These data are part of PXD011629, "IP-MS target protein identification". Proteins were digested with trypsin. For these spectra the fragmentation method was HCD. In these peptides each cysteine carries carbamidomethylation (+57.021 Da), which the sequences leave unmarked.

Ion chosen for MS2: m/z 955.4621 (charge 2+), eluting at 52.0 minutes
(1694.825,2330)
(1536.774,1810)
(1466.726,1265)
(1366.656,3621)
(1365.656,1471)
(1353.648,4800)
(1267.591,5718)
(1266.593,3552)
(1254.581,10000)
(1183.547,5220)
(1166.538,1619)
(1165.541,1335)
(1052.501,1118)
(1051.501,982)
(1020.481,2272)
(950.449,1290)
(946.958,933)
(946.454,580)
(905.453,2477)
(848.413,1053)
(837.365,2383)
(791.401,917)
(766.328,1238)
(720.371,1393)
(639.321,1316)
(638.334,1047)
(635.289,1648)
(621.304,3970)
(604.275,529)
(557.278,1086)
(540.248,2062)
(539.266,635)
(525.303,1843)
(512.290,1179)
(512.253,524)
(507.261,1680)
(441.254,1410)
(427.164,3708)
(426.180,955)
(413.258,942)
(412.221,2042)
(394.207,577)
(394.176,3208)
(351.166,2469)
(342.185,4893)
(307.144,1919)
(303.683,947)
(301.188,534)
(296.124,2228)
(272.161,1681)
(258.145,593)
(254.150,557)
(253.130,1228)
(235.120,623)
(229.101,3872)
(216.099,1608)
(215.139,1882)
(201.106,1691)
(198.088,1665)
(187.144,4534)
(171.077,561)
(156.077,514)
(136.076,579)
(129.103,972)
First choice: QSPMLVAYDNAVNLSCK
Match confidence: 99%
Not ruled out: -
Formula: C81H132N22O27S2; Monoisotopic mass: 1908.9074 Da; Precursor error: +1.2 ppm; Bonds covered: 12 of 16; Species: Homo sapiens; Order not shown by the fragments: Q1-S2, P3-M4, N10-A11, C16-K17
Marked peaks:
129.103  y1-H2O
136.076  Y immonium
198.088  b2-H2O
201.106  int. PM-CO
216.099  b2
229.101  int. PM
296.124  b3-NH3
307.144  y2
342.185  int. PML
394.176  y3
426.180  b4-H2O
427.164  b4-NH3
441.254  int. PMLV
507.261  y4
512.290  int. PMLVA
539.266  b5-H2O
540.248  b5-NH3
557.278  b5
604.275  y5-NH3
621.304  y5
638.334  b6-H2O
639.321  b6-NH3
720.371  y6
905.453  y8
946.454  precursor-H2O^2+
946.958  precursor-NH3^2+
1020.481  y9
1165.541  y10-H2O
1166.538  y10-H2O 13C
1183.547  y10
1254.581  y11
1353.648  y12
1466.726  y13
1694.825  y15